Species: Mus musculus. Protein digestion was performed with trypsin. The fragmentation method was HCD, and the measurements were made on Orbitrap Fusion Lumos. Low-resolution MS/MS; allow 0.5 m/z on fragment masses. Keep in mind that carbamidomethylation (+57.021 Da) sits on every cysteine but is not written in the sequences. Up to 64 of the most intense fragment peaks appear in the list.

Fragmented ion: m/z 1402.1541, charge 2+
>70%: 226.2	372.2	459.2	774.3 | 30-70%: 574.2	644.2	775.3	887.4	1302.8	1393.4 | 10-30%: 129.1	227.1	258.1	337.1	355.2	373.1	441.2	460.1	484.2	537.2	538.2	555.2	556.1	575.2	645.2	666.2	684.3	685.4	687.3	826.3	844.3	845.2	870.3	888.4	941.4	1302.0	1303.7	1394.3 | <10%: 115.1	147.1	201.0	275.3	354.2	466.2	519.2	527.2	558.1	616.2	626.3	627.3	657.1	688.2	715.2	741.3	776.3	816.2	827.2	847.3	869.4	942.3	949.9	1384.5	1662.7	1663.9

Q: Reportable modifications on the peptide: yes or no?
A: None.

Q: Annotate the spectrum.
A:
129.1  y1-H2O
147.1  y1
201.0  b2
258.1  y2-NH3
275.3  y2
354.2  y3-H2O
355.2  y3-NH3
372.2  y3
373.1  y3+i
441.2  y4-H2O
459.2  y4
460.1  y4+i
527.2  a5
537.2  b5-H2O
555.2  b5
574.2  y5
575.2  y5+i
666.2  b6-H2O
684.3  b6
685.4  b6+i
687.3  y6
688.2  y6+i
774.3  y7
775.3  y7+i
816.2  a7
826.3  b7-H2O
844.3  b7
845.2  b7+i
869.4  y8-H2O
870.3  y8-NH3
887.4  y8
888.4  y8+i
941.4  b8
942.3  b8+i
949.9  b17-H2O(2+)
1302.0  y23(2+)
1384.5  b12-NH3
1393.4  parent-H2O(2+)
1662.7  y15
1663.9  y15+i

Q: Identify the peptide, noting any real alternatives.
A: EAPKEECPEAMEVETSVISIDSPQK 0.99

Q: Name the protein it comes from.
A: TP53-binding protein 1 (Tp53bp1, P70399), residues 698 to 722 (other genes whose proteins hold it: 1).

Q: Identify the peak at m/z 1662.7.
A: Peak at m/z 1662.7, assigned y15: the last 15 residues (MEVETSVISIDSPQK), charge 1+.

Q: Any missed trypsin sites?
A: Count: 1. Location: after K4.